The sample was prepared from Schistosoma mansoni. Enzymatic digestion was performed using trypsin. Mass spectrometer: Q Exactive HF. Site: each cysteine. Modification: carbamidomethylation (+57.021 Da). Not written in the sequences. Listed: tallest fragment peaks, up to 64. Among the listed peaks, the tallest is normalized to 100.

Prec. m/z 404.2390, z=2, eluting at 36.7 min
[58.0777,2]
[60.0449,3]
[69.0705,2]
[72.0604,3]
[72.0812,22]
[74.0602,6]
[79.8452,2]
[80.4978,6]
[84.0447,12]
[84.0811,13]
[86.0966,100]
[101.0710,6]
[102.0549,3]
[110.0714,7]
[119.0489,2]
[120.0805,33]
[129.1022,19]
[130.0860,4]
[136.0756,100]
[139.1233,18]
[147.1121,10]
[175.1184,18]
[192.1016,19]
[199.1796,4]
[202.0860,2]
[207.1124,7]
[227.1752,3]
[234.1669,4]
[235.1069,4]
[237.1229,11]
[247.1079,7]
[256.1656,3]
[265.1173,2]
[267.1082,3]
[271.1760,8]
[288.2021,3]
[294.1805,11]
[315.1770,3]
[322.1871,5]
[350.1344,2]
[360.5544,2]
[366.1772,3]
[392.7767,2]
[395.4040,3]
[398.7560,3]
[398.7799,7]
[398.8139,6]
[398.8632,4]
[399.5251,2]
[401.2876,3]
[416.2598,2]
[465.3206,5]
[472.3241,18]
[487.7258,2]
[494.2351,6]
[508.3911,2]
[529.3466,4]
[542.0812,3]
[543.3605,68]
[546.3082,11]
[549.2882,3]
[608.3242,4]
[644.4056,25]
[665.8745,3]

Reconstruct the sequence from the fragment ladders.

From precursor m/z 404.2390 and charge 2+, the neutral mass comes to 806.463 Da.

The y-ion series, read from the C-terminus, with a start of 19.018 (water plus a proton):
y1 175.1184: +156.1006 = R
y2 288.2021: +113.0837 = L/I
y3 401.2876: +113.0855 = L/I
y4 472.3241: +71.0365 = A
y5 543.3605: +71.0364 = A
y6 644.4056: +101.0451 = T
What remains between the final y ion and the whole peptide (MH+)? 163.07 = Y

The matched sequence, YTAALLR, has a theoretical mass of 806.465 Da. Note that the steps do not separate L from I.

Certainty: 99%
Assigned peaks: {"y1+": 175.12, "y2+": 288.20, "y3+": 401.29, "y4+": 472.32, "y5+": 543.36, "y6+": 644.41, "b2+": 265.12, "y2-NH3+": 271.18, "b2-H2O+": 247.11, "a2+": 237.12, "int. LL-CO": 199.18, "int. LL": 227.18, "int. AAL": 256.17, "imm(T)": 74.06, "imm(L/I)": 86.10, "imm(Y)": 136.08}